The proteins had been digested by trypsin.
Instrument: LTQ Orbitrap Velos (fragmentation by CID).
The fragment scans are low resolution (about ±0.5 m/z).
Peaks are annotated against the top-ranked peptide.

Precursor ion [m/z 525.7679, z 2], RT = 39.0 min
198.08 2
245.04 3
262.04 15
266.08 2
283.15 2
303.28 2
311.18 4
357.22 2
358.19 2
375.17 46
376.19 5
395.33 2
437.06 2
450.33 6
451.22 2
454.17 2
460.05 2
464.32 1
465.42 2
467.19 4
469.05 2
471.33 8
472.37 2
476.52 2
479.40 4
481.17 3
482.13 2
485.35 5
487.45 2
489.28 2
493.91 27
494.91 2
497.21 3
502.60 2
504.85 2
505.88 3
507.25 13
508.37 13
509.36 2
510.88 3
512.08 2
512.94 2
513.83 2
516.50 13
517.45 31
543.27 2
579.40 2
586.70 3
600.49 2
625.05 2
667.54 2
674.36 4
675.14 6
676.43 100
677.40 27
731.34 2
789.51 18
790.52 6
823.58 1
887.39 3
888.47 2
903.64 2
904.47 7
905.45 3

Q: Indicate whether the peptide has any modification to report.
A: Yes, namely oxidation on M1.

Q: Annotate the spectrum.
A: 676.43 y6, 375.17 b3, 677.40 y6 M+1, 789.51 y7, 262.04 b2, 904.47 b8, 450.33 y4, 790.52 y7 M+1, 376.19 b3 M+1, 245.04 b2-NH3, 905.45 b8 M+1, 887.39 b8-NH3, 357.22 b3-H2O, 731.34 b6-NH3, 303.28 y3, 903.64 y8, 888.47 b8-NH3 M+1, 451.22 y4 M+1

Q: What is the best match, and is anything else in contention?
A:
- M[Oxidation]NLPEFGVK, probability 99%

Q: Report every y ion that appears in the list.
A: y3, y4, y6, y7 and y8.

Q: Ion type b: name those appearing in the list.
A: b2, b3 and b8.

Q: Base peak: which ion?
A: m/z 676.43 = y6; the last 6 residues (PEFGVK), charge 1+.

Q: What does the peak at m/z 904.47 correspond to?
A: m/z 904.47 is labelled b8, which refers to the first 8 residues (MNLPEFGV), charge 1+.